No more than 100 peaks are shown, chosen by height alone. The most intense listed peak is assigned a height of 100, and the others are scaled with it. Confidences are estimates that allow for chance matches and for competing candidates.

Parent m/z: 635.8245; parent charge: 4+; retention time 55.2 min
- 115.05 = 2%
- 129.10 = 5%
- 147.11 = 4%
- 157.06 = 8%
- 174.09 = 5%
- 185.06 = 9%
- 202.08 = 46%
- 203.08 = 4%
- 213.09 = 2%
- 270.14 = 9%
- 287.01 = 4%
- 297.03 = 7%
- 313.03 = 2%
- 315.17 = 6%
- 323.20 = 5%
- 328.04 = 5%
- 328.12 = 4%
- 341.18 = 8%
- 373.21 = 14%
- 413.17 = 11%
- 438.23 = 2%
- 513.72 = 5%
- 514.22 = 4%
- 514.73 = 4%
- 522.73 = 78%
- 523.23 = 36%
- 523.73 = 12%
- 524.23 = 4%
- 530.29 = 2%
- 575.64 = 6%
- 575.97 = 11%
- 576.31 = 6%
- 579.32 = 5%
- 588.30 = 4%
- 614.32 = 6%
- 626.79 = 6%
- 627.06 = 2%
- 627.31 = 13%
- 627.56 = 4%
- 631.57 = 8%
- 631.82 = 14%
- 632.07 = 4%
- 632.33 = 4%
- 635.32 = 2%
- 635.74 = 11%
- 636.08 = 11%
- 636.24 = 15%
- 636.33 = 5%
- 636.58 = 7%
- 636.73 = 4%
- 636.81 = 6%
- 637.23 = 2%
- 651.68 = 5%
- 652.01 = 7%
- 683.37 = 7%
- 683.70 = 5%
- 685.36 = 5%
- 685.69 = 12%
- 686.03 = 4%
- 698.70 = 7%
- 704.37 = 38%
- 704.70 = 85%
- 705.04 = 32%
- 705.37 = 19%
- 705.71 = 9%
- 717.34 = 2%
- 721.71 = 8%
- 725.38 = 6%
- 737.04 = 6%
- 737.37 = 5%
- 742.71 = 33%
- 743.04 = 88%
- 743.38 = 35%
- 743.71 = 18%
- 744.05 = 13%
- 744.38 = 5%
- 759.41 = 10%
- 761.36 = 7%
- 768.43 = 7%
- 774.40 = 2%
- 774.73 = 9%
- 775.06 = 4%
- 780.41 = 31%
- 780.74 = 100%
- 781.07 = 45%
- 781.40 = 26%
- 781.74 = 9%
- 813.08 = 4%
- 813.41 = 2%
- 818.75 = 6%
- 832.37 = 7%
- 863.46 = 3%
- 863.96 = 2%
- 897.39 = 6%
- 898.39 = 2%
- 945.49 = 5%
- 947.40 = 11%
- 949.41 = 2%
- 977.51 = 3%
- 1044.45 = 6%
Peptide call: SNLDGTLDFKEYVIALHM(+15.99)TTAGK
Assignment confidence: confident, 99%
Theoretical neutral mass: 2539.2628 Da
Intensity explained: 31%
Source protein: Recoverin (RCVRN, P35243)
Position in protein: 75-97
Species: Homo sapiens
Observed mass: 2539.269 Da
Order not fixed by the main ion series: S1-N2, L7-D8, F9-K10, E11-Y12, V13-I14, A15-L16, H17-G22
Assigned peaks:
ion	m/z
y1-H2O	129.10
y1	147.11
a2	174.09
b2-NH3	185.06
b2	202.08
b2 isotope	203.08
b3	315.17
b4-NH3	413.17
y15+++	575.64
y11++	579.32
parent-NH3++++	631.57
y17+++	651.68
y17+++ isotope	652.01
y18+++	685.36
y19+++	704.37
y19+++ isotope	704.70
y19+++ 2nd isotope	705.04
y19+++ 3rd isotope	705.37
y13++	725.38
y20+++	742.71
y7	761.36
y21+++	780.41
y9	945.49

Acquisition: Derived from Homo sapiens. The peptide ions were fragmented by HCD.